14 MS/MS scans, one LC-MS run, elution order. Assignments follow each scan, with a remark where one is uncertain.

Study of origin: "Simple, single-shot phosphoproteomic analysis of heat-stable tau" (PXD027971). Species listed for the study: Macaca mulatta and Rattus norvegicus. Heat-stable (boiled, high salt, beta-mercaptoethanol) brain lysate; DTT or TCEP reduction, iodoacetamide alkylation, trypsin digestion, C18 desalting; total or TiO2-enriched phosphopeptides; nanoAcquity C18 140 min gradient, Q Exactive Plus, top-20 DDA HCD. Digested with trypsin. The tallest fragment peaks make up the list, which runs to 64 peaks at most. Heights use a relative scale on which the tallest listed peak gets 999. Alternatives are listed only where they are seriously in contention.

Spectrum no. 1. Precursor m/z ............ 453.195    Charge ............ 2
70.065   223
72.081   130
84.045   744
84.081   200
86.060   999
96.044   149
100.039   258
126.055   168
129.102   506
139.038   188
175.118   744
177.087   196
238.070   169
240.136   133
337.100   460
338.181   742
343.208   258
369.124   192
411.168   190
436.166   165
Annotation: no assignments
Peptide: not identified

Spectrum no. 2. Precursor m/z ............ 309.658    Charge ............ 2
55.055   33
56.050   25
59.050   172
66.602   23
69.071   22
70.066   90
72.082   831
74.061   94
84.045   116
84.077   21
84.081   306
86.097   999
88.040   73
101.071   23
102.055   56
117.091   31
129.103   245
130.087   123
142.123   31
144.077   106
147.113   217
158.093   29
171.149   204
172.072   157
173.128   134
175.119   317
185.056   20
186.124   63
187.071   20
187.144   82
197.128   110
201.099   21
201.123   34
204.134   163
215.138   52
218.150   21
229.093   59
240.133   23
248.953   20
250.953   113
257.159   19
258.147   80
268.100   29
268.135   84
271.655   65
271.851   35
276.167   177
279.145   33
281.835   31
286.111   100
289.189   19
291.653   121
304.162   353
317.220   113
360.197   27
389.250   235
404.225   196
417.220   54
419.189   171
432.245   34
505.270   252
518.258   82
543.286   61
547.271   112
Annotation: no assignments
Peptide: unassigned

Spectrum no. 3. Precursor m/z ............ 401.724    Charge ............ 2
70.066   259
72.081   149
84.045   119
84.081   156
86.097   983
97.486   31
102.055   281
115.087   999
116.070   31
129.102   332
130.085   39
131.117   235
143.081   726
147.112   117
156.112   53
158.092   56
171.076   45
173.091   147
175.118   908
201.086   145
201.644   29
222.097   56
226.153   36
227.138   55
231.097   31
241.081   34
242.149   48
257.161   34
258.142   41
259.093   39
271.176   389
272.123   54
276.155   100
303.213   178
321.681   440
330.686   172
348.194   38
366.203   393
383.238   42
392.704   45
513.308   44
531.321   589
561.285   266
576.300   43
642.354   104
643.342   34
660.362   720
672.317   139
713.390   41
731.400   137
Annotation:
- y1 +R, 175.118
- y2 +K, 303.213
- y4 +EV, 531.321
- y5 +E, 660.362
- y5²⁺, 330.686
- y6 +A, 731.400
- y6²⁺, 366.203
- b2 +AA, 143.081
- b3 +E, 272.123
- y1-NH3, 158.092
- y4-H2O, 513.308
- y4-H2O²⁺, 257.161
- y5-H2O, 642.354
- y5-NH3, 643.342
- y5-H2O²⁺, 321.681
- y6-H2O, 713.390
- a2, 115.087
- internal AE-CO, 173.091
- internal AE, 201.086
- internal EE-CO, 231.097
- internal EE-H2O, 241.081
- internal EE, 259.093
- imm V, 72.081
- imm E-H2O, 84.045
- imm K-NH3, 84.081
- imm E, 102.055
Peptide: AAEEVKR
Estimated confidence: likely
Runners-up: -

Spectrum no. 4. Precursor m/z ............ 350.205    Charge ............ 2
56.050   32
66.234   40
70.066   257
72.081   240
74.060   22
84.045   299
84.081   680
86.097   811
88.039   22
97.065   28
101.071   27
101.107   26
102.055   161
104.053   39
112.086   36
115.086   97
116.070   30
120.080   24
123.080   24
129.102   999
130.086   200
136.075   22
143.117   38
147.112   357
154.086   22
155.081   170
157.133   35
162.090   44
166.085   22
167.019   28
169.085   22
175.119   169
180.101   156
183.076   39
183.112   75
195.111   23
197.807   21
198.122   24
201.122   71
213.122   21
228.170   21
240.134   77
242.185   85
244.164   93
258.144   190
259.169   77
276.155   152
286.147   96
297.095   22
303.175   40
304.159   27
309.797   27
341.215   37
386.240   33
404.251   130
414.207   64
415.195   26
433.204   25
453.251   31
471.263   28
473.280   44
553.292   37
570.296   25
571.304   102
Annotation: no assignments
Peptide: not identified

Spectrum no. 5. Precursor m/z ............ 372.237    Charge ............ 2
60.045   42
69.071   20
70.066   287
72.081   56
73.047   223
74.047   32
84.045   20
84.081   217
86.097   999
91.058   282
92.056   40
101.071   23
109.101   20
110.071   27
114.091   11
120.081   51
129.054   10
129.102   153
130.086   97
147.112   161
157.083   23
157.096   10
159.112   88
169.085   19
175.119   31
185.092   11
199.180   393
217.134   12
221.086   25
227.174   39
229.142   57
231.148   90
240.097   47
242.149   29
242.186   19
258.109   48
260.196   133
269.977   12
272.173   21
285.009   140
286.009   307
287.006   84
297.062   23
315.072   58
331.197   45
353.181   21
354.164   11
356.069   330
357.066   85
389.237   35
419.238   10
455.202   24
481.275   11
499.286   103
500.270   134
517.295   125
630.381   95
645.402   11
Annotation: no assignments
Peptide: unknown

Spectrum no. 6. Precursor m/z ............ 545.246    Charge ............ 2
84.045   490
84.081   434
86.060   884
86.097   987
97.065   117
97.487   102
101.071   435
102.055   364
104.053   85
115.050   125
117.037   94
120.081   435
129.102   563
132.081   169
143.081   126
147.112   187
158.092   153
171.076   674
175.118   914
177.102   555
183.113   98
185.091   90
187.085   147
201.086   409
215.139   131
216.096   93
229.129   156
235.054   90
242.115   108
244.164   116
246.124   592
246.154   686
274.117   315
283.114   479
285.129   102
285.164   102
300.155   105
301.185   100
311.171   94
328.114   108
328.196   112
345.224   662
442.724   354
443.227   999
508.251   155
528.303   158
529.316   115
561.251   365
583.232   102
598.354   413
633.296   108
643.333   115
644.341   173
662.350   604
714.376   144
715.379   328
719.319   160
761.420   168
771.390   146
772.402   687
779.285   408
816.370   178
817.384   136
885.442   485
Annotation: no assignments
Peptide: not identified

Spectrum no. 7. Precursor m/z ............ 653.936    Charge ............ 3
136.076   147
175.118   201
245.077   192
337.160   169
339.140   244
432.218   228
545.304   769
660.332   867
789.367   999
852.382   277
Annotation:
- y1 +R, 175.118
- y3 +QE, 432.218
- y4 +L, 545.304
- y5 +D, 660.332
- y6 +E, 789.367
- y14-H3PO4²⁺, 852.382
- internal ED, 245.077
Peptide: GTDDS(ph)PKDFQEDLQER
Estimated confidence: very likely
Runners-up: -

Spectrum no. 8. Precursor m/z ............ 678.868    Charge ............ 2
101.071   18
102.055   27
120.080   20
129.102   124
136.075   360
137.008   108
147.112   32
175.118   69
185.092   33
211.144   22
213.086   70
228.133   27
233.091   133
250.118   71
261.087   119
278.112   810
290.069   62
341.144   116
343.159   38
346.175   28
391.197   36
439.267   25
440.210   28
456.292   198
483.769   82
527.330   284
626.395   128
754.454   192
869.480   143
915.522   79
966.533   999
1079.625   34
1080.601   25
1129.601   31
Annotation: no assignments
Peptide: unidentified

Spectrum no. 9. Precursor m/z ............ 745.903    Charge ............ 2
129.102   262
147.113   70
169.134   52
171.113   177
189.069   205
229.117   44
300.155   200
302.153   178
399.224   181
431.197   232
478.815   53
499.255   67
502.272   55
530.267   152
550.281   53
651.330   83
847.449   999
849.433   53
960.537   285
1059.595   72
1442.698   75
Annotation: no assignments
Peptide: unknown

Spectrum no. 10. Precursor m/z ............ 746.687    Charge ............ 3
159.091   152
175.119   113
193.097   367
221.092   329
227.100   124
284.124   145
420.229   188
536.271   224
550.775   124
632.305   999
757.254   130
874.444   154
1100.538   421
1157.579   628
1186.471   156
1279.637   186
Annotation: no assignments
Peptide: not identified

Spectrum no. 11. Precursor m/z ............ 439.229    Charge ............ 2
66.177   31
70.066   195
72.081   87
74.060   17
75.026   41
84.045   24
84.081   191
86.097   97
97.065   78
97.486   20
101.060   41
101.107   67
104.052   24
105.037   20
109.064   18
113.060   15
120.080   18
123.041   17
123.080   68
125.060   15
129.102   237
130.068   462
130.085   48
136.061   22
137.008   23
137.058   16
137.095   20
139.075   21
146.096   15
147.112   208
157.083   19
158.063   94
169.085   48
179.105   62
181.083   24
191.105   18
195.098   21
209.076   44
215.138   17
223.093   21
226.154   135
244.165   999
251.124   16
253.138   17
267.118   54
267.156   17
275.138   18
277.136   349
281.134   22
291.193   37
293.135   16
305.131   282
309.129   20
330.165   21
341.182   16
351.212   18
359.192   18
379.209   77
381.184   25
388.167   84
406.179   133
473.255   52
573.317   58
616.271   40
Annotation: no assignments
Peptide: unassigned

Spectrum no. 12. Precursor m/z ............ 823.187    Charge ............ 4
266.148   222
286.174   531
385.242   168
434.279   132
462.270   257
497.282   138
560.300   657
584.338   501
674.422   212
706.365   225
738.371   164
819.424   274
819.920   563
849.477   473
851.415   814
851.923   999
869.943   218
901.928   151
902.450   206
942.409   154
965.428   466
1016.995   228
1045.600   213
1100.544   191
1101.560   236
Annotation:
- y5, 497.282
- y14²⁺, 738.371
- y16²⁺ +PE, 851.415
- y19²⁺ +TET, 1016.995
- b3 +TAL, 286.174
- b4 +V, 385.242
- b6 +QA, 584.338
- b9 +PPA, 849.477
- b11 +PV, 1045.600
- y16-CH4SO²⁺, 819.424
- internal APP, 266.148
- internal PPAPV, 462.270
- y16²⁺ M+1, 851.923
Peptide: TALVQAPPAPVIVTETPEPAM(ox)TSGVYRPPGAR
Estimated confidence: very likely
Runners-up: -

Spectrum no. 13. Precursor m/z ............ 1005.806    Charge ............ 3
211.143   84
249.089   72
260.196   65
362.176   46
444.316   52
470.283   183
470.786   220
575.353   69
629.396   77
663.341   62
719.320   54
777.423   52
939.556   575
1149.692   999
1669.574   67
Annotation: no assignments
Peptide: unidentified

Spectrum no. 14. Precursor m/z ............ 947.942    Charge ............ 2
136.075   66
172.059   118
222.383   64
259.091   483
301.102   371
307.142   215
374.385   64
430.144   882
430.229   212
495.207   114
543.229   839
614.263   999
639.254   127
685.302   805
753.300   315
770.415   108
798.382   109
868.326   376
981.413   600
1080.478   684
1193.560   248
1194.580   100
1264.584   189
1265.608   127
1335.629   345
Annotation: no assignments
Peptide: unknown